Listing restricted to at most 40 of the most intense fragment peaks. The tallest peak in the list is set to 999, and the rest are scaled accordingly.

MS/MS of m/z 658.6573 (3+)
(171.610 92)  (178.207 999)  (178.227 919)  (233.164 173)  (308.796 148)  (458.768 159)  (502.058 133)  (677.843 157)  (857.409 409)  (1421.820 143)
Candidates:
1. LFEETGHEDPITK(+114.04)TSR, tentative, 60%
Ions assigned:
(171.610 92)(?)  (178.207 999)(?)  (178.227 919)(?)  (233.164 173)(a2)  (308.796 148)(?)  (458.768 159)(y7++)  (502.058 133)(?)  (677.843 157)(y11++)  (857.409 409)(y14++)  (1421.820 143)(?)

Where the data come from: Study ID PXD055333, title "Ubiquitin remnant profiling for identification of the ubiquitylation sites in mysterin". Sample: Homo sapiens. Digested with trypsin. The peptide ions were fragmented by HCD; the mass spectrometer was Orbitrap Fusion Lumos.